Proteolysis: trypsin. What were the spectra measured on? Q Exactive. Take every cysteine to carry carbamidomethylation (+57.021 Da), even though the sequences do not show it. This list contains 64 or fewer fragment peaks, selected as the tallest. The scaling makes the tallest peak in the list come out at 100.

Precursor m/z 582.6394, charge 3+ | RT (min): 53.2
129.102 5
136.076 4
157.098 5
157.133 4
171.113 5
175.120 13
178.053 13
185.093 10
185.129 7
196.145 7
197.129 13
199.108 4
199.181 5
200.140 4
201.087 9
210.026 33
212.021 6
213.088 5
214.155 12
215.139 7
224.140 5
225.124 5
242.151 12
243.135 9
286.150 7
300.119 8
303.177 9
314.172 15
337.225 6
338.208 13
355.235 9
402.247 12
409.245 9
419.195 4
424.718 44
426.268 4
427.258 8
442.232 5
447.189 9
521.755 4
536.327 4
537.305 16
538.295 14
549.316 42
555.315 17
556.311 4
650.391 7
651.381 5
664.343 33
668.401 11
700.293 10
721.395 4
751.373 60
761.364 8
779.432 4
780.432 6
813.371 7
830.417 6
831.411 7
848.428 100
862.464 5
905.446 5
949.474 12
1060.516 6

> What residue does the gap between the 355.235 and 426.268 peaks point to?
A residue mass of 71.037, that of alanine (A), matches the observed gap of 71.033.

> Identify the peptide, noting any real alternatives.
- QLLAELETPSDFVQR (99%)

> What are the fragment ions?
- y7, 848.428
- y6, 751.373
- y7++, 424.718
- y4, 549.316
- y5, 664.343
- b5, 555.315
- b5-H2O, 537.305
- int(LAE), 314.172
- b3-NH3, 338.208
- y1, 175.120
- b2, 242.151
- y8, 949.474
- a2, 214.155
- y3, 402.247
- b6, 668.401
- int(PS), 185.093
- b3, 355.235
- b4-NH3, 409.245
- int(PSDF), 447.189
- y2, 303.177
- int(AE), 201.087
- int(EL), 243.135
- int(LLAE), 427.258
- int(PSD), 300.119
- int(EL-CO), 215.139
- int(LA), 185.129
- b6-H2O, 650.391
- y2-NH3, 286.150
- y9-H2O, 1060.516
- b3-H2O, 337.225
- y7-H2O, 830.417
- b2-NH3, 225.124
- int(PS-CO), 157.098
- b2-H2O, 224.140
- int(TP-CO), 171.113
- b4, 426.268
- int(TP), 199.108
- int(LA-CO), 157.133
- b7-H2O, 779.432

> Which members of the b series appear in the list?
b2, b3, b4, b5 and b6.

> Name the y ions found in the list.
y1, y2, y3, y4, y5, y6, y7 and y8.

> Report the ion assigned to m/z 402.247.
At m/z 402.247: y3, corresponding to the last 3 residues (VQR), charge 1+.

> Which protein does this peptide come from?
Uncharacterized protein (FUG_LOCUS477522, A0A4E9EII6, Gibberella zeae), residues 34 to 48.